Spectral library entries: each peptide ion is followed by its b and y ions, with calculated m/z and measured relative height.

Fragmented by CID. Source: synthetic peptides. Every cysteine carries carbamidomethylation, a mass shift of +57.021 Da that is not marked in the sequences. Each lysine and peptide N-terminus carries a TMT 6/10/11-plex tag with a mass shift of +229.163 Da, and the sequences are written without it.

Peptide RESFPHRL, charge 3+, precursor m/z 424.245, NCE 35
132.102[10] "y1",
193.639[100] "b1 2+",
213.135[30] "y3 2+",
258.161[170] "b2 2+",
261.661[320] "y4 2+",
288.203[190] "y2",
301.677[200] "b3 2+",
335.195[40] "y5 2+",
375.211[809] "b4 2+",
378.711[50] "y6 2+",
386.271[50] "b1",
443.233[20] "y7 2+",
492.267[999] "b6 2+",
515.314[90] "b2",
522.315[849] "y4",
570.317[140] "b7 2+",
602.346[30] "b3",
669.383[70] "y5",
749.414[40] "b4",
756.415[80] "y6",
846.467[10] "b5",
885.458[20] "y7"

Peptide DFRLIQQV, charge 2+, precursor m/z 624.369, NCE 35
246.145[30] "y2",
345.197[539] "b1",
374.203[20] "y3",
381.229[60] "b4 2+",
437.771[90] "b5 2+",
487.287[10] "y4",
492.266[60] "b2",
501.800[270] "b6 2+",
565.830[999] "b7 2+",
600.372[10] "y5",
648.367[50] "b3",
756.473[30] "y6",
761.451[40] "b4",
874.535[120] "b5",
903.541[649] "y7",
1002.593[130] "b6"

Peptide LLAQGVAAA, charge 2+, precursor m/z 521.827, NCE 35
232.129[333] "y3",
456.338[111] "b2",
655.434[111] "b4",
811.524[999] "b6",
882.561[444] "b7"

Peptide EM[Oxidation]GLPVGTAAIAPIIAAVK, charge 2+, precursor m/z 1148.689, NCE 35
359.213[91] "b1",
376.276[272] "y1",
475.344[61] "y2",
506.248[61] "b2",
546.381[91] "y3",
563.270[61] "b3",
617.418[121] "y4",
676.354[575] "b4",
730.502[91] "y5",
773.406[30] "b5",
811.016[91] "y15 2+",
872.475[242] "b6",
929.496[61] "b7",
940.639[454] "y7",
969.587[91] "y18 2+",
1011.676[484] "y8",
1030.544[91] "b8",
1101.581[121] "b9",
1124.760[242] "y9",
1172.618[91] "b10",
1195.798[182] "y10",
1266.835[151] "y11",
1285.702[303] "b11",
1356.740[333] "b12",
1367.882[91] "y12",
1424.904[363] "y13",
1523.972[61] "y14",
1566.876[30] "b14",
1621.025[999] "y15",
1679.960[91] "b15",
1734.109[30] "y16",
1750.997[91] "b16",
1791.130[61] "y17",
1822.035[30] "b17",
1921.103[151] "b18",
1938.166[30] "y18"

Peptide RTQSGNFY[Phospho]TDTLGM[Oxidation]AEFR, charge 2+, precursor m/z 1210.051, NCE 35
386.271[50] "b1",
451.230[20] "y3",
487.319[20] "b2",
522.267[50] "y4",
615.378[70] "b3",
669.302[20] "y5",
700.284[10] "y11 2+",
702.410[60] "b4",
726.324[70] "y6",
740.327[20] "b10 2+",
759.431[40] "b5",
773.818[10] "y12 2+",
830.839[20] "y13 2+",
839.408[70] "y7",
859.350[40] "y14 2+",
873.474[90] "b6",
902.866[20] "y15 2+",
940.456[899] "y8",
949.421[30] "b14 2+",
984.940[50] "b15 2+",
1017.419[50] "y17 2+",
1020.542[110] "b7",
1049.461[30] "b16 2+",
1055.483[100] "y9",
1122.995[70] "b17 2+",
1156.530[869] "y10",
1263.572[80] "b8",
1364.620[40] "b9",
1399.560[250] "y11",
1479.647[999] "b10",
1546.628[50] "y12",
1580.694[20] "b11",
1660.671[30] "y13",
1693.778[70] "b12",
1717.693[20] "y14",
1750.800[30] "b13",
1804.725[30] "y15",
1897.835[20] "b14"

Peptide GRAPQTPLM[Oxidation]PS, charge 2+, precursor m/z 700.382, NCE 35
525.817[222] "b8 2+",
560.275[111] "y5",
599.334[999] "b9 2+",
647.861[55] "b10 2+",
661.323[55] "y6",
840.489[111] "b6",
1050.626[55] "b8",
1197.661[111] "b9"